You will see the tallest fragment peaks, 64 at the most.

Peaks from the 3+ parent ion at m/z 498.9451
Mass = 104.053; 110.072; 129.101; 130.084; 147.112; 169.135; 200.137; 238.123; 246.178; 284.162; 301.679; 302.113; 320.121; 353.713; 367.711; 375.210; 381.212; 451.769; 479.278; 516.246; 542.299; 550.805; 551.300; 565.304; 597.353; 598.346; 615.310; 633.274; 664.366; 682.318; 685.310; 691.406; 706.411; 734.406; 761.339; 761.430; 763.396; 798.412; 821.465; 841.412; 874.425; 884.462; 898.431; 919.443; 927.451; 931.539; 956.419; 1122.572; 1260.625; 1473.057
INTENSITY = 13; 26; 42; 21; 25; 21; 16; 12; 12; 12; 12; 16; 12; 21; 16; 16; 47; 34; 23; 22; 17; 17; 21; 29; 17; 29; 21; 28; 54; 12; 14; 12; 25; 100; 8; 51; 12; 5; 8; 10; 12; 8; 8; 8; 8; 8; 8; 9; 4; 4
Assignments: 147.112 [y1 +K], 246.178 [y2 +V], 565.304 [y5 +STM], 664.366 [y6 +V], 761.430 [y7 +P], 381.212 [y7++], 597.353 [b5], 734.406 [b6 +H], 367.711 [b6++], 129.101 [y1-H2O], 130.084 [y1-NH3], 550.805 [b10-H2O++], 551.300 [b10-NH3++], 200.137 [a2], 706.411 [a6], 284.162 [internal PVS], 516.246 [internal PVSTM], 104.053 [immonium M], 110.072 [immonium H]
Sequences that fit:
  NLNRVHPVSTMVK (prob. 99%)
Modified residues: none
Molecular formula: C64H111N21O18S
Theoretical neutral mass: 1493.8137 Da
Backbone bonds with an ion: 6 of 12
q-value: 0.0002
Observed mass: 1493.813 Da

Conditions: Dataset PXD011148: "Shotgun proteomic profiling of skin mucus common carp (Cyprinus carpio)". In terms of species, the sample is from Cyprinus carpio. Conditions of this sample: material: skin mucus; treatment: non-exposed control; group: non-exposed control. Digestion: trypsin. Instrument | TripleTOF 5600.